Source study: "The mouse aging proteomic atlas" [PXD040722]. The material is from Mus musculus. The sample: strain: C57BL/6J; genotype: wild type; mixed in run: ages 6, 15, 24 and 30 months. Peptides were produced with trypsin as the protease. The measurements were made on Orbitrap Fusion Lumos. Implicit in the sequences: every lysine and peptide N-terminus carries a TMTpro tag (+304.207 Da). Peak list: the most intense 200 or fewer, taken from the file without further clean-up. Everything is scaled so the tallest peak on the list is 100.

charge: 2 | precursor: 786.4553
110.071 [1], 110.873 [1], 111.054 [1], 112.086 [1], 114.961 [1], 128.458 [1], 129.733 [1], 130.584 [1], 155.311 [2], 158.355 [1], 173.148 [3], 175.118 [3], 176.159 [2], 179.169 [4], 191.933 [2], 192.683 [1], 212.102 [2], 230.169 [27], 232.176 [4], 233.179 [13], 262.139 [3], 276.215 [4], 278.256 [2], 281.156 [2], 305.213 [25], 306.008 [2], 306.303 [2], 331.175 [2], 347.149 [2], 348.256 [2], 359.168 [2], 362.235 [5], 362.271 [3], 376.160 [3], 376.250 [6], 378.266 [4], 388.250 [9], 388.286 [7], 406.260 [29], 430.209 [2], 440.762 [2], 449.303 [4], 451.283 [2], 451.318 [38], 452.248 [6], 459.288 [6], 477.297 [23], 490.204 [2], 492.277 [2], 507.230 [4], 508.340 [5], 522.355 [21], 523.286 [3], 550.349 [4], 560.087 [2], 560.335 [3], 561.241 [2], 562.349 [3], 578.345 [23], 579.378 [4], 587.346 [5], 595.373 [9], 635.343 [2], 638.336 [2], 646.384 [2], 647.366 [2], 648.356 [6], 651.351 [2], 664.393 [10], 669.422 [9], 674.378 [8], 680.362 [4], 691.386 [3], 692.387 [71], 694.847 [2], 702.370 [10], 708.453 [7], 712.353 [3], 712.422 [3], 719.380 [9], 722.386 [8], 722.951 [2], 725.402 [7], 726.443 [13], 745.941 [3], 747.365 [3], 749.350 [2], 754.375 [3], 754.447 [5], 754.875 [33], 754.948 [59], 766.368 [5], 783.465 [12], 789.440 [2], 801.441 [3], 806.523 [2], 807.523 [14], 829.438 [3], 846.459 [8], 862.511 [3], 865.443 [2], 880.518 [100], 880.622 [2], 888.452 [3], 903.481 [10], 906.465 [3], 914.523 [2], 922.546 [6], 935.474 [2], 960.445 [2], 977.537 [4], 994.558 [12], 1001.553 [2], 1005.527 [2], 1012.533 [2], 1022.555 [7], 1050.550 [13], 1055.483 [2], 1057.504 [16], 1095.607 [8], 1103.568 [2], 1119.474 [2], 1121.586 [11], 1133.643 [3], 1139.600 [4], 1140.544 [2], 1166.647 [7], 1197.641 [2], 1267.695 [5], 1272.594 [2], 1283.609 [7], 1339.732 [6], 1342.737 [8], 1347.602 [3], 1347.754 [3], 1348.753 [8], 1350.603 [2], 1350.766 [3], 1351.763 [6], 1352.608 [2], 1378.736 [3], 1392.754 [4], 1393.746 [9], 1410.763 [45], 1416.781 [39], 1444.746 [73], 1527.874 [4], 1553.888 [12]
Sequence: TATNPGGFAK
Certainty: 0.99
Could also be: none
Modified residues: only the fixed ones
Theoretical neutral mass: 1570.8964 Da
Cleavages seen: 9 of 9
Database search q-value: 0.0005
Protein match: Titin (Ttn, A2ASS6)
Protein positions: 23324-23333
Taxon: Mus musculus
Specificity: one end was not made by the enzyme
Order not fixed by the main ion series: none
Peaks accounted for: internal-NP = 212.102, cleaved tag = 305.213, internal-PGGF = 359.168, a1 = 378.266, b1 = 406.260, internal-PGGFA = 430.209, y6²⁺ = 440.762, a2 = 449.303, y1 = 451.318, b2-H2O = 459.288, b2 = 477.297, y2 = 522.355, a3 = 550.349, b3-H2O = 560.335, b3 = 578.345, a4 = 664.393, y3 = 669.422, b4-H2O = 674.378, b4 = 692.387, y4 = 726.443, y5 = 783.465, b5 = 789.440, b6-NH3 = 829.438, b6 = 846.459, y6 = 880.518, b7 = 903.481, y7-NH3 = 977.537, y7 = 994.558, a8 = 1022.555, b8 = 1050.550, y8 = 1095.607, b9-H2O = 1103.568, b9 = 1121.586, y9 = 1166.647